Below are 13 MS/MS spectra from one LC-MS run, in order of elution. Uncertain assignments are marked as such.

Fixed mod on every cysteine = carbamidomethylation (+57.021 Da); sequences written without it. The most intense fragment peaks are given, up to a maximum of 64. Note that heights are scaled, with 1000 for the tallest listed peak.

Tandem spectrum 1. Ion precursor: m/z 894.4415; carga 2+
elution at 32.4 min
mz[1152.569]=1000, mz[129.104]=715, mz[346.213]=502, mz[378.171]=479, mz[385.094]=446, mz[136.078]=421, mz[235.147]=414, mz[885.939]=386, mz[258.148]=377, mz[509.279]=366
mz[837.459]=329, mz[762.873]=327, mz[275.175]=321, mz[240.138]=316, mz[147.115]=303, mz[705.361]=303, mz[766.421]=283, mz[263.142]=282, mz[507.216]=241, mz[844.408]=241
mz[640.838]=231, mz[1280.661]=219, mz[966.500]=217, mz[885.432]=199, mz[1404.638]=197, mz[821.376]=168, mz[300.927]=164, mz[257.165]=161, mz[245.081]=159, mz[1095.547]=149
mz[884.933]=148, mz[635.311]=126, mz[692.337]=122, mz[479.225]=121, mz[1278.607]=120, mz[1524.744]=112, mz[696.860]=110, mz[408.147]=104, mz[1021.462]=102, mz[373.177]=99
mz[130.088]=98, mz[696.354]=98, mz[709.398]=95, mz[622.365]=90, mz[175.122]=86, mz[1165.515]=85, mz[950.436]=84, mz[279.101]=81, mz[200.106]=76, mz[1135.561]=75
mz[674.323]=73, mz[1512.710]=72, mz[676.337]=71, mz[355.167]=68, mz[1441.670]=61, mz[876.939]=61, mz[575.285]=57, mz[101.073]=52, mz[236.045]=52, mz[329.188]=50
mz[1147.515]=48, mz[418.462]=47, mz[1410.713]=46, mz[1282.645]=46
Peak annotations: 1152.569 y11; 129.104 y1-H2O; 346.213 y3; 378.171 b3; 136.078 imm Y; 235.147 a2; 885.939 precursor-NH3 2+ 13C; 258.148 y2-NH3; 509.279 y4; 837.459 y8; 762.873 y14 2+; 275.175 y2; 147.115 y1; 705.361 y13 2+; 766.421 y7; 263.142 b2; 507.216 b4; 844.408 y15 2+; 640.838 y12 2+; 1280.661 y12; 966.500 y9; 885.432 precursor-NH3 2+; 821.376 b7; 257.165 y2-H2O; 245.081 internal DE; 1095.547 y10; 884.933 precursor-H2O 2+; 635.311 b5; 692.337 b6; 1278.607 b12; 1524.744 y14; 696.860 y13-H2O 2+ 13C; 408.147 internal YDE; 1021.462 b9; 373.177 internal DEK; 130.088 y1-NH3; 696.354 y13-H2O 2+; 709.398 y6; 622.365 y5; 1165.515 b11; 279.101 internal YD; 200.106 internal AQ; 674.323 b6-H2O; 1512.710 b14; 355.167 internal DEK-H2O; 1441.670 b13; 101.073 imm Q; 329.188 y3-NH3; 1147.515 b11-H2O
Top hit: VYDEKGEEAGSLYAQK as its M+1 isotope [0.99]
Elemental formula: C78H119N19O29; Theoretical neutral mass: 1785.8421 Da

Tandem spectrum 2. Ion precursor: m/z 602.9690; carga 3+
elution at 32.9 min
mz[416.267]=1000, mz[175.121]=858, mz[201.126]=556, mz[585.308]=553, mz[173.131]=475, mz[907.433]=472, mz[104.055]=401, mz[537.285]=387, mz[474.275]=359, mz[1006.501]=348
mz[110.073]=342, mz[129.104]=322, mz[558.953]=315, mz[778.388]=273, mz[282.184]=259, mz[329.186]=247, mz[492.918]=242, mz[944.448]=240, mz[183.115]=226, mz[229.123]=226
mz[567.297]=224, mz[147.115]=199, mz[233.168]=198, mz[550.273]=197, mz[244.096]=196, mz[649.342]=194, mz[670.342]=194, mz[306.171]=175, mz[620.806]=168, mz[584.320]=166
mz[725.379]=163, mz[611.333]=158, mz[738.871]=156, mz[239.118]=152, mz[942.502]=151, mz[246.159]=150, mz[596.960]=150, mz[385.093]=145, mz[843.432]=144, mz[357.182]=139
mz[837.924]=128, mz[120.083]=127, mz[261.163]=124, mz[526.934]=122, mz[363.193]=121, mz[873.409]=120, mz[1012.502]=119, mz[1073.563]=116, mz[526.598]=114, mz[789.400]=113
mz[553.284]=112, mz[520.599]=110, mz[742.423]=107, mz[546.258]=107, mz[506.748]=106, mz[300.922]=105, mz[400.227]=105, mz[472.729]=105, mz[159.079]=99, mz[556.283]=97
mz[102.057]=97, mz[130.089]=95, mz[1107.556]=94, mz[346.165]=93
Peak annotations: 175.121 y1; 104.055 imm M; 474.275 y4; 110.073 imm H; 558.953 y15 3+; 492.918 y13 3+; 229.123 y4-NH3 2+; 670.342 y12 2+; 306.171 y5 2+; 620.806 y11 2+; 725.379 y6; 611.333 y5; 738.871 y13 2+; 596.960 precursor-NH3 3+; 837.924 y15 2+; 526.934 y14 3+ 13C; 363.193 y6 2+; 1012.502 y9; 526.598 y14 3+; 789.400 y14 2+; 506.748 y9 2+; 400.227 y3-NH3; 556.283 y10 2+; 102.057 imm E
Top hit: MPTHVEVSAENHGLER as its M+1 isotope [0.99]
Elemental formula: C75H120N24O26S; Theoretical neutral mass: 1804.8526 Da; Species: Carnobacterium divergens

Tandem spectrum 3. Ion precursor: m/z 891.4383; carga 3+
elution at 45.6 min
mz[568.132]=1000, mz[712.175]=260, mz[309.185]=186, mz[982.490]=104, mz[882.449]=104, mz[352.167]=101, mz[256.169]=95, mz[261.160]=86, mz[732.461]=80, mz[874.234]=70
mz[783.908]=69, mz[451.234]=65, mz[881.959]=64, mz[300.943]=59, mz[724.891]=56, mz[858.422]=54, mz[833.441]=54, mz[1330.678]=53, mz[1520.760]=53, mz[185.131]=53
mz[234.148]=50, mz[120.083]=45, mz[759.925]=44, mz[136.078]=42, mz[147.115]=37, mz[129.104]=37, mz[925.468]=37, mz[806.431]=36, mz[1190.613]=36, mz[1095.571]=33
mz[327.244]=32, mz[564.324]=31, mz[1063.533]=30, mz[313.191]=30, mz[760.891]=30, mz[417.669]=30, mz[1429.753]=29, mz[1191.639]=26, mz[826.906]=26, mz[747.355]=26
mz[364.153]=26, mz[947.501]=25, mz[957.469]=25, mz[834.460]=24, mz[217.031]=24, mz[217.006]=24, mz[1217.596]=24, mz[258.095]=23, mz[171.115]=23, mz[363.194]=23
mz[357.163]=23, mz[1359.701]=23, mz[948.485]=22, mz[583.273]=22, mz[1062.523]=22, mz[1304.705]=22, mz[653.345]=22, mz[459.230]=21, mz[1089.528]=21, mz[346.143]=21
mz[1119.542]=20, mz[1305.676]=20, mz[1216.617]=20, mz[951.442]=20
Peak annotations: 982.490 y10; 256.169 b3; 858.422 y16 2+; 185.131 b2; 136.078 imm Y; 147.115 y1; 129.104 y1-H2O; 925.468 y9; 1095.571 y11; 957.469 b10; 1359.701 y13
Top hit: IAAVATEDGEPCVTYIGPN(-nh3)GAGHYVK [0.35]; or something else [0.65]

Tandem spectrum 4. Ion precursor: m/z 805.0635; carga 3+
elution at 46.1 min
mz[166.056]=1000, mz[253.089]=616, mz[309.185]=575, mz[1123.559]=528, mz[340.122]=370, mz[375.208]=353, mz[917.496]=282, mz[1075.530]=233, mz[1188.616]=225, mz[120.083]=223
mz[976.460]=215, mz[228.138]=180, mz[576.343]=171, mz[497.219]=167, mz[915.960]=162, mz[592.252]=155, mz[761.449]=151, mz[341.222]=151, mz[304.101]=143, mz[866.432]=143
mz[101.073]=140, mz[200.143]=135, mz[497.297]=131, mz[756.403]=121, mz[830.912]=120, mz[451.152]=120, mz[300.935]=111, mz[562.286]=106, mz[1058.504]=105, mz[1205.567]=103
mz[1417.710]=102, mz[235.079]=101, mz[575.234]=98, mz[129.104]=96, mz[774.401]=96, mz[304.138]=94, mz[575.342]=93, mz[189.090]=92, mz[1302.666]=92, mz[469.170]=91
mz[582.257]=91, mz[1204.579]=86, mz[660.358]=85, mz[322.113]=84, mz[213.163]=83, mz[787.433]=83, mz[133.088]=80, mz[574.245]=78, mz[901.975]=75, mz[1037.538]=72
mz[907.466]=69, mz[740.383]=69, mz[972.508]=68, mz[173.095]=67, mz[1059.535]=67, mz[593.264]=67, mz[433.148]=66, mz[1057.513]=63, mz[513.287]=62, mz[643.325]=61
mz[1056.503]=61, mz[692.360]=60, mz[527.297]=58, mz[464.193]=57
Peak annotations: 166.056 y1; 253.089 y2; 340.122 y3; 1075.530 b9; 1188.616 b10; 120.083 imm F; 976.460 b8; 228.138 internal IN; 915.960 b16 2+; 866.432 b15 2+; 200.143 internal IN-CO; 830.912 b14 2+; 451.152 y4-H2O; 1058.504 b9-NH3; 235.079 y2-H2O; 774.401 b6; 189.090 y2-CH4SO; 1302.666 b11; 469.170 y4; 582.257 y5; 660.358 b5; 322.113 y3-H2O; 213.163 internal VL; 972.508 b17 2+; 1057.513 b9-H2O; 513.287 b4; 643.325 b5-NH3
Top hit: RINEFNSDVLNDKDAVIESSM(ox) as its M+1 isotope [0.99]
Elemental formula: C100H162N28O39S; Theoretical neutral mass: 2411.1275 Da; Species: Carnobacterium divergens

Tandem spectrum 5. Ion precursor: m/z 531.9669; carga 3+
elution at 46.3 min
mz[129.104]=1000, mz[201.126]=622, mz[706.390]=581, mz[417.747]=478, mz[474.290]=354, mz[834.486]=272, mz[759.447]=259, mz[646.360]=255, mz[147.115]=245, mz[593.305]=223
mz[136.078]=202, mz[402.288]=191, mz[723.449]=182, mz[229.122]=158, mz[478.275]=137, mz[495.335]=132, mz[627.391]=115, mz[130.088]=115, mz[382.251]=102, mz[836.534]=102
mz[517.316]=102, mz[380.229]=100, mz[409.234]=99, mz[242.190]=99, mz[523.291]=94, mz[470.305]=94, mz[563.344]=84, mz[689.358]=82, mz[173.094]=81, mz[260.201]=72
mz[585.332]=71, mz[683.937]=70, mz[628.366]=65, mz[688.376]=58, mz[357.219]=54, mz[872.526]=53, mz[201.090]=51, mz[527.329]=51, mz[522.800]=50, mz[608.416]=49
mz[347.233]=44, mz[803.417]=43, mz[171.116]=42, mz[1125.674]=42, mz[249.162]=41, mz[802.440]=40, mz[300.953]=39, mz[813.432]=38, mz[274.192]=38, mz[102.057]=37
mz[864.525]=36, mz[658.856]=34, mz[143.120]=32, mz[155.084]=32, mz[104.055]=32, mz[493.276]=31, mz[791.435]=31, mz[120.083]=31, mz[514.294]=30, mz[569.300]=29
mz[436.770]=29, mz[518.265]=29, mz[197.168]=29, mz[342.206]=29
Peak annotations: 129.104 y1-H2O; 147.115 y1; 136.078 imm Y; 130.088 y1-NH3; 689.358 y6; 173.094 b3 2+; 628.366 b6; 357.219 y3-H2O; 802.440 y7; 102.057 imm E; 791.435 b7
Top hit: TKDVALYLANEVEK as its M+1 isotope [0.50]; or something else [0.50]

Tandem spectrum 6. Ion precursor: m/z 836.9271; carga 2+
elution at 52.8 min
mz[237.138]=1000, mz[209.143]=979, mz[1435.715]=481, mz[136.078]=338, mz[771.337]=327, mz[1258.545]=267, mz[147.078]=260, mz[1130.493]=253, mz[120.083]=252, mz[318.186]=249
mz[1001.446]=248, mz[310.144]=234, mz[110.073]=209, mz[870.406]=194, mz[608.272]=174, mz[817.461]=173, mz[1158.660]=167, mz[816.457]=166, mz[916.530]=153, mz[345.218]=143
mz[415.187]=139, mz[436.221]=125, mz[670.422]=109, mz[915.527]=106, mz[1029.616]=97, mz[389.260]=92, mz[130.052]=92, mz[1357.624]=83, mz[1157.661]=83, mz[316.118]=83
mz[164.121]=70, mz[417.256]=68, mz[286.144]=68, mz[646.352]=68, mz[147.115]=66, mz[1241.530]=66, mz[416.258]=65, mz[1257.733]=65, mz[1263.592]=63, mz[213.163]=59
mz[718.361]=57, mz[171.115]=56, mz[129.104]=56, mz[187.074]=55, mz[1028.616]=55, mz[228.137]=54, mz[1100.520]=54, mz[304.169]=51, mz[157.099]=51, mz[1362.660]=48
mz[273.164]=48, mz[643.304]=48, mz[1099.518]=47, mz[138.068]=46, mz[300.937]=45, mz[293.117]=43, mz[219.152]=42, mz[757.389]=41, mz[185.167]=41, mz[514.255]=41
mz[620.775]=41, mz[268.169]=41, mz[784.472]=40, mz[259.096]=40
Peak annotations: 237.138 b2; 209.143 a2; 1435.715 y12; 136.078 imm Y; 110.073 imm H; 670.422 y6; 147.115 y1; 718.361 y12 2+; 129.104 y1-H2O; 784.472 y7
Top hit: HVPMMEYNPIEALK as its M+1 isotope [0.45]; or something else [0.55]

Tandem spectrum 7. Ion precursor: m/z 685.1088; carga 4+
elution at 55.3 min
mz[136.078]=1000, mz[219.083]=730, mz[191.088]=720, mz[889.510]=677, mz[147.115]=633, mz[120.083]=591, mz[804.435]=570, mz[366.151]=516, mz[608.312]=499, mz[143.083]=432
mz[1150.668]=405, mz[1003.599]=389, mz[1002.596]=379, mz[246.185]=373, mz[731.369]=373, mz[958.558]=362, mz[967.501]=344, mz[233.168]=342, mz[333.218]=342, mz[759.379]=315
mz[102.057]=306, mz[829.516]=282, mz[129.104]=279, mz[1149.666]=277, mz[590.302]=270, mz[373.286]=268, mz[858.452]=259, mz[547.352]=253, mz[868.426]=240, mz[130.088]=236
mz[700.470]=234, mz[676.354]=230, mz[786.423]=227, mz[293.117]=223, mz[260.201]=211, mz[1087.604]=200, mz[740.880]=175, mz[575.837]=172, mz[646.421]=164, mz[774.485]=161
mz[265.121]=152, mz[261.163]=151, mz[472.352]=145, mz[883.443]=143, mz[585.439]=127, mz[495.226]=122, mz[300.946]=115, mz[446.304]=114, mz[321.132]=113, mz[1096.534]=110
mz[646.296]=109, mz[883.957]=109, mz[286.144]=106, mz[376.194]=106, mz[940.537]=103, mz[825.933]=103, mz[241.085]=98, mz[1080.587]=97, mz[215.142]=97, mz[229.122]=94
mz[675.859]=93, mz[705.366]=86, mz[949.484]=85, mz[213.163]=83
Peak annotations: 147.115 y1; 246.185 y2; 731.369 y7; 967.501 y9; 759.379 b7; 102.057 imm E; 129.104 y1-H2O; 858.452 b8; 868.426 y8; 130.088 y1-NH3; 676.354 y13 2+; 740.880 y14 2+; 883.443 y17 2+; 646.296 b6; 286.144 internal IDG; 825.933 y16 2+; 1080.587 y10; 949.484 y9-H2O
Top hit: VKDGDMIVIDGLEGDVLVHPADSDVK as its M+1 isotope [0.99]
Elemental formula: C118H194N30O42S; Theoretical neutral mass: 2735.3688 Da; Species: Carnobacterium divergens

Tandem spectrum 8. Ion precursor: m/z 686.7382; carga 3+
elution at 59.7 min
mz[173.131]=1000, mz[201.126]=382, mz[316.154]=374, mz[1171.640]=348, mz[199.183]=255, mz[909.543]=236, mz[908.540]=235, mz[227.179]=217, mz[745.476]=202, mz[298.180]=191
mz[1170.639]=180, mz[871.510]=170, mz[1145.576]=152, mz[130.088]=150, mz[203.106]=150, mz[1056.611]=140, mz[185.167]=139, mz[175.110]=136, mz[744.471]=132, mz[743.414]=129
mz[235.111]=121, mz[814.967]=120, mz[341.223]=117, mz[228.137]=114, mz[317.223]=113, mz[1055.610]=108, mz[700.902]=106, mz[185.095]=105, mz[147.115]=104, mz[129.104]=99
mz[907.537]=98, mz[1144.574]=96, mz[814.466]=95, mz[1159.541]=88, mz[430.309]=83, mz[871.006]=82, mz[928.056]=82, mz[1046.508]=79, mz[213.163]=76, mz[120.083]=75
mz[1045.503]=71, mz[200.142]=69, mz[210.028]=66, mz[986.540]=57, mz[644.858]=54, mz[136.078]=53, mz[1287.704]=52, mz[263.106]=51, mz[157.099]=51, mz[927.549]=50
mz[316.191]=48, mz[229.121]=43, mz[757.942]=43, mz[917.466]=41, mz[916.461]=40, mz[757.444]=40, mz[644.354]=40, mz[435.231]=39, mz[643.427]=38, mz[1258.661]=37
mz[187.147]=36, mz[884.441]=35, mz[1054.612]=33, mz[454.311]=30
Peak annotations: 298.180 b3-H2O; 871.510 y8; 130.088 y1-NH3; 203.106 b2; 175.110 a2; 743.414 y7; 814.967 y15 2+ 13C; 341.223 internal LLN; 700.902 y13 2+; 185.095 b2-H2O; 147.115 y1; 129.104 y1-H2O; 814.466 y15 2+; 871.006 y16 2+; 928.056 y17 2+ 13C; 986.540 y9; 644.858 y12 2+ 13C; 1287.704 y12; 927.549 y17 2+; 316.191 b3; 757.942 y14 2+ 13C; 757.444 y14 2+; 644.354 y12 2+; 454.311 internal LLNI
Top hit: TTLLNILSTIDKPTNGQVK as its M+2 isotope [0.99]
Elemental formula: C90H158N24O30; Theoretical neutral mass: 2055.1576 Da

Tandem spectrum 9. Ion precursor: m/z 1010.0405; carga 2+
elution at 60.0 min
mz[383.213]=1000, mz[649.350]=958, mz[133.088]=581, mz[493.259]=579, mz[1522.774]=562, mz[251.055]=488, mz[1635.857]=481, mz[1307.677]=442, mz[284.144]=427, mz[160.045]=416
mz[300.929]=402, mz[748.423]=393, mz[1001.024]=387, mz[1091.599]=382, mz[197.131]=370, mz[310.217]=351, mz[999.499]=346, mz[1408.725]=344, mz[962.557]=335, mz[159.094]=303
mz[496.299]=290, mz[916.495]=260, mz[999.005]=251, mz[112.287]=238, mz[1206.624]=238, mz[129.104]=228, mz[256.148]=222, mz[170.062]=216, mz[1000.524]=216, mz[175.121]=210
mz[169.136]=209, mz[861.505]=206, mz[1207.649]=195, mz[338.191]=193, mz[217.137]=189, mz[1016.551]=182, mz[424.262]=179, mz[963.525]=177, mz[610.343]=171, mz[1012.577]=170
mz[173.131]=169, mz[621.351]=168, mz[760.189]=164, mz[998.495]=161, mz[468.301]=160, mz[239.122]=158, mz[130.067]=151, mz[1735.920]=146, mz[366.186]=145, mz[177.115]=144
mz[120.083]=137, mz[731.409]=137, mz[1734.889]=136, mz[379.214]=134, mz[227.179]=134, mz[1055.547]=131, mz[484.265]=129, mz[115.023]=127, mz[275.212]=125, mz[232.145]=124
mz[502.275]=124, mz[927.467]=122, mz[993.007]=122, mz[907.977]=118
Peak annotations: 383.213 b3; 649.350 y6; 493.259 y4; 1522.774 y14; 1635.857 y15; 1307.677 y12; 284.144 b2; 748.423 y7; 1001.024 precursor-NH3 2+; 1091.599 y10; 197.131 internal PV; 310.217 internal PVL; 1408.725 y13; 962.557 y9; 159.094 imm W; 496.299 b4; 916.495 y17 2+; 1206.624 y11; 256.148 a2; 1000.524 precursor-H2O 2+; 175.121 y1; 169.136 internal PV-CO; 861.505 y8; 424.262 internal PVLN; 610.343 b5; 468.301 a4; 120.083 imm F; 379.214 y3; 232.145 y2; 927.467 b8; 907.977 y17-NH3 2+
Top hit: WPVLNTTDETLVGVNFGR as its M+1 isotope [0.99]
Elemental formula: C91H140N24O28; Theoretical neutral mass: 2017.0269 Da; Species: Carnobacterium divergens

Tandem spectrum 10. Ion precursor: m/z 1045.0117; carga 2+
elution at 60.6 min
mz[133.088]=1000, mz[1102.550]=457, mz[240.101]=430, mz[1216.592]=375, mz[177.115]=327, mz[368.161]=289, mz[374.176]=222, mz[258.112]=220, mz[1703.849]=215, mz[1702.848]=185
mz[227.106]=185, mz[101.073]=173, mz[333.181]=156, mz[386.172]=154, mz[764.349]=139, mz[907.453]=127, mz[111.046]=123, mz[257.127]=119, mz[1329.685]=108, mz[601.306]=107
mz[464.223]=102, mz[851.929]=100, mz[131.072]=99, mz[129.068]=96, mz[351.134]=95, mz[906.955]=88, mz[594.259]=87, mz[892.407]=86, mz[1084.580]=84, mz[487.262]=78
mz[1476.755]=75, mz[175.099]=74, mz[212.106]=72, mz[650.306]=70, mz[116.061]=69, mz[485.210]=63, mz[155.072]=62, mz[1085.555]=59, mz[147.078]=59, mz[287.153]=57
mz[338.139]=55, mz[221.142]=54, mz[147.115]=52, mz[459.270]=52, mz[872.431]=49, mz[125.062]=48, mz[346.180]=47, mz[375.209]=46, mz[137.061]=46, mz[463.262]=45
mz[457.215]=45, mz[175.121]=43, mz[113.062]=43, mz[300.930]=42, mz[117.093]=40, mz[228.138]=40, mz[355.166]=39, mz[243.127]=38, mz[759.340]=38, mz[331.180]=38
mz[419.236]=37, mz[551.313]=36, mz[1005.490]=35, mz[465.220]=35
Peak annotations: 1102.550 y9; 240.101 b2-H2O; 1216.592 y10; 368.161 b3-H2O; 374.176 internal PEF; 258.112 b2; 1703.849 y14 13C; 1702.848 y14; 227.106 internal PE; 101.073 imm Q; 333.181 y3; 386.172 b3; 764.349 y6; 907.453 y15-NH3 2+; 257.127 internal QQ; 1329.685 y11; 601.306 internal PEFIN; 464.223 y4; 851.929 y14 2+; 906.955 y15-H2O 2+; 594.259 b5-H2O; 892.407 y7; 487.262 internal PEFI; 1476.755 y12; 212.106 internal NP; 650.306 y5; 147.115 y1; 872.431 b7; 375.209 internal FIN; 228.138 internal IN; 355.166 internal QPE; 759.340 b6; 1005.490 y8; 465.220 b4-H2O
Top hit: EQQPEFINPLQNWMGEK as its M+1 isotope [0.99]
Elemental formula: C93H138N24O29S; Theoretical neutral mass: 2086.9782 Da; Species: Carnobacterium divergens

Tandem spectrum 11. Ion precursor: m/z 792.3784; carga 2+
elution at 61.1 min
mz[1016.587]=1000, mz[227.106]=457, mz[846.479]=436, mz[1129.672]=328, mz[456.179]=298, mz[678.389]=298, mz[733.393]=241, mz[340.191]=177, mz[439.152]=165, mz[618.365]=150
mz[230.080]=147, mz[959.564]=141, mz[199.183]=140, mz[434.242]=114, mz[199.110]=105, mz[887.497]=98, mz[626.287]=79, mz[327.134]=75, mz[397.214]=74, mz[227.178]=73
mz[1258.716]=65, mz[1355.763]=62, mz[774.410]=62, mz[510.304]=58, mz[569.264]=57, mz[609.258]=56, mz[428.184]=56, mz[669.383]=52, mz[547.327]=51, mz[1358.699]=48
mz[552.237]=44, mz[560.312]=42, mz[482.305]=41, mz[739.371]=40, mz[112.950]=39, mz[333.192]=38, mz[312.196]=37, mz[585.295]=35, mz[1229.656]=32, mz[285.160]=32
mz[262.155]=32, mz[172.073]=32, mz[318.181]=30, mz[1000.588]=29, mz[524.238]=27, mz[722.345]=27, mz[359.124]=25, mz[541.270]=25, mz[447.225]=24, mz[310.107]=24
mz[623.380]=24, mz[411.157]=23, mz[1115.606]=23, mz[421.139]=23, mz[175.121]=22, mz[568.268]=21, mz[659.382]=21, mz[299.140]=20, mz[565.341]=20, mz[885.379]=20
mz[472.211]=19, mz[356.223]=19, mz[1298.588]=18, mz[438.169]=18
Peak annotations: -
Top hit: no confident match

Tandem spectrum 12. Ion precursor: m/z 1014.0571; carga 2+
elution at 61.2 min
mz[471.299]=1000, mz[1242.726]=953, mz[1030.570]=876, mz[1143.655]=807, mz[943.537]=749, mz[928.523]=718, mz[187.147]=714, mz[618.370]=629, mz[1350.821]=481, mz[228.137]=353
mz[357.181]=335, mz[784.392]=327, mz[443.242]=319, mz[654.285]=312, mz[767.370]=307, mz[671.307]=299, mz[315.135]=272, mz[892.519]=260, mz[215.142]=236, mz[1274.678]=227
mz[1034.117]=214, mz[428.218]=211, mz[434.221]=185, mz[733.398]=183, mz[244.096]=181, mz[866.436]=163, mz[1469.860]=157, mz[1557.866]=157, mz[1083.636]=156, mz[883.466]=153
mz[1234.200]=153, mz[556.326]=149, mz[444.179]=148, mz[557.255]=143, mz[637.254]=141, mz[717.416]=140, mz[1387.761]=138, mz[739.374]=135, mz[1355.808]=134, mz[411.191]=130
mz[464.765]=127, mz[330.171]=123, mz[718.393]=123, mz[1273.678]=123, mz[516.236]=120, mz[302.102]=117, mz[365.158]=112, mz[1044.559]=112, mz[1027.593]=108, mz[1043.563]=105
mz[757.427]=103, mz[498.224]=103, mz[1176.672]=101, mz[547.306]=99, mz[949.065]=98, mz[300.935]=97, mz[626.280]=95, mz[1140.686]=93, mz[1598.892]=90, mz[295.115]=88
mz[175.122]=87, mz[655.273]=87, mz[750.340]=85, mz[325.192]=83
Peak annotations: 471.299 y4; 1242.726 y11; 1030.570 y9; 1143.655 y10; 943.537 y8; 618.370 y5; 228.137 b2; 357.181 b3; 784.392 b7; 654.285 b6-NH3; 767.370 b7-NH3; 671.307 b6; 315.135 internal NEA; 428.218 b4; 733.398 y6; 244.096 internal NE; 866.436 b8-NH3; 1469.860 y13; 883.466 b8; 444.179 internal NEAE; 1355.808 y12; 411.191 b4-NH3; 1598.892 y14; 325.192 internal PNL
Top hit: LNEAENIVLSPIDFPNLK as its M+1 isotope [0.99]
Elemental formula: C92H148N22O29; Theoretical neutral mass: 2025.0783 Da; Species: Carnobacterium divergens

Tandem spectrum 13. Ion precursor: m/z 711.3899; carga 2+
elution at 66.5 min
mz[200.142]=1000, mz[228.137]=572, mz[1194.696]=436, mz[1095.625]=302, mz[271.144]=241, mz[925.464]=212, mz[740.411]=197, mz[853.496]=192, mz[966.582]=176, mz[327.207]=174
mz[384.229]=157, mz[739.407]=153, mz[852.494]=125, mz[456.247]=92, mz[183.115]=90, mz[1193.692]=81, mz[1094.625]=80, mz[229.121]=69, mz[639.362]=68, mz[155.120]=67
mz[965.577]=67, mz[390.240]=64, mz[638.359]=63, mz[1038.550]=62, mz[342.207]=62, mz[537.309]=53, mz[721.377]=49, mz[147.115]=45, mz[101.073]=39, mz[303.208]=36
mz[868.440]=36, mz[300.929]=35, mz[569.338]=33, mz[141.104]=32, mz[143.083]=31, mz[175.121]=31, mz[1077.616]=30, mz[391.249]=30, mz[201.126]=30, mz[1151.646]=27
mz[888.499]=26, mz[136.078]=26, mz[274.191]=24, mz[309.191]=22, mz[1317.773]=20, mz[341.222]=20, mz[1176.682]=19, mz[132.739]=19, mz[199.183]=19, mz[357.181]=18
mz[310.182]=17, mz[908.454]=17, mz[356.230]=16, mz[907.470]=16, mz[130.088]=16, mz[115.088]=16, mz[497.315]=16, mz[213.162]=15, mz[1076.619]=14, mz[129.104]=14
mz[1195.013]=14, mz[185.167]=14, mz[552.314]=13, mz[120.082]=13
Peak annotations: 271.144 b2; 925.464 y8; 384.229 b3; 1038.550 y9; 537.309 b5-NH3; 721.377 y6; 101.073 imm Q; 868.440 y7; 143.083 b1; 175.121 y1; 1151.646 y10; 274.191 y2; 356.230 a3; 115.088 a1; 497.315 b4; 120.082 imm F
Top hit: (carb)-VQLIGFGNFEVR [0.90]
Elemental formula: C65H100N18O18; Theoretical neutral mass: 1420.7463 Da

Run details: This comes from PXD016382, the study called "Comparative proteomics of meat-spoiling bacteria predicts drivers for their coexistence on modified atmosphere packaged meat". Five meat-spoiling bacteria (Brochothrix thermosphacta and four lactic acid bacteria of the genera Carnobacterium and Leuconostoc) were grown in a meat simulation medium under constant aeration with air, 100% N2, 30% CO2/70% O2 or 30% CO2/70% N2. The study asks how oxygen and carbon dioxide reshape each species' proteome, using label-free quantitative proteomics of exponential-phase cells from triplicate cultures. The sample: material: bacterial cells; medium: meat simulation medium; time: exponential growth phase. For digestion, trypsin was used. The mass spectrometer used was Q Exactive HF-X, with HCD as the fragmentation method.